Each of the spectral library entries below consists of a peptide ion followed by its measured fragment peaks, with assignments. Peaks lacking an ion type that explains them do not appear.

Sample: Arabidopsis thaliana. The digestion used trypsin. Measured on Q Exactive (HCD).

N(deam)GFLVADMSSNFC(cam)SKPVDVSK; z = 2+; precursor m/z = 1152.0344
233.165|17% int(FL-CO);234.144|20% y2;261.159|18% int(FL)
286.140|9% int(VAD);292.130|20% a3;312.156|14% int(PVD)
320.124|92% b3;333.214|24% y3;399.223|14% int(LVAD)
405.214|36% a4;415.193|12% b4-H2O;433.208|59% b4
448.239|27% y4;504.287|17% a5;532.279|24% b5
575.318|14% a6;603.318|12% b6;644.363|100% y6
718.339|17% b7;772.456|21% y7;859.494|22% y8
1019.516|20% y9;1280.638|26% y11;1367.666|29% y12
1454.701|50% y13;1585.742|40% y14;1700.738|49% y15
1771.807|90% y16;1870.871|31% y17
Certainty: fairly high